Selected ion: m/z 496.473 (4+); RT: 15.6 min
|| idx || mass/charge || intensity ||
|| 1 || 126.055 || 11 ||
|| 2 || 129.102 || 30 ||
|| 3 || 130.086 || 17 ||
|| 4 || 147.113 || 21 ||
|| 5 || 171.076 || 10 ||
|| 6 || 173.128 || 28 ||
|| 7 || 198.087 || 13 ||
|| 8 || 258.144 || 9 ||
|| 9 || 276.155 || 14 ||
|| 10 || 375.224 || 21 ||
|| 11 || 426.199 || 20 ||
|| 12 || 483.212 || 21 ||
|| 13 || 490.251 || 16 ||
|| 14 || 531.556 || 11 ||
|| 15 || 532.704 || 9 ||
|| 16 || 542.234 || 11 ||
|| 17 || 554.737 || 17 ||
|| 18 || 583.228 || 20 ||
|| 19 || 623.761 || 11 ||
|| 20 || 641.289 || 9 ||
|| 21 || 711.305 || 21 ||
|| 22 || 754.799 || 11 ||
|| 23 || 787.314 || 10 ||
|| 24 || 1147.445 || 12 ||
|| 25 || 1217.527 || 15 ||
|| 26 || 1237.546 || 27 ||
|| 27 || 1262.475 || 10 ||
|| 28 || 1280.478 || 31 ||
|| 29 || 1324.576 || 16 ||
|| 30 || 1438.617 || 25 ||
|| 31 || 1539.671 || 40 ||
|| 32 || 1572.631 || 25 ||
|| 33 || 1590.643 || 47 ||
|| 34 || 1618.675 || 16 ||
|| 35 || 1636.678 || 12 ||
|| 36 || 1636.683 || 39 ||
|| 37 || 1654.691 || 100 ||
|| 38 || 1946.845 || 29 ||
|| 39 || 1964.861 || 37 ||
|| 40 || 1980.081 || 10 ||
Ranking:
1. QSIDTNSHQDHTEDVEK [confident]
Calculated monoisotopic mass: 1981.8613 Da; Share of listed intensity explained: 62%; Bond coverage: 9 of 16; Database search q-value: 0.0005; Measured neutral mass: 1981.863 Da
Peak labels:
129.102 → y(1)-H2O
130.086 → y(1)-NH3
147.113 → y(1)
198.087 → b(2)-H2O
258.144 → y(2)-H2O
276.155 → y(2)
375.224 → y(3)
426.199 → b(4)-H2O
490.251 → y(4)
542.234 → y(9)-NH3^2
554.737 → b(10)-H2O^2
623.761 → b(11)-NH3^2
641.289 → b(6)-H2O
711.305 → y(12)-NH3^2
1237.546 → y(10)
1324.576 → y(11)
1438.617 → y(12)
1539.671 → y(13)
1590.643 → b(14)-H2O
1636.683 → y(14)-H2O
1654.691 → y(14)

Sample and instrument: Sample origin: Staphylococcus aureus. Insoluble protein fraction digested with trypsin by microwave-assisted digestion (60°C, 30 min), dried, dissolved in 0.1% formic acid; nanoAcquity UPLC coupled to Q Exactive, HCD fragmentation. Peptides were produced with trypsin as the protease. Spectrometer: Q Exactive.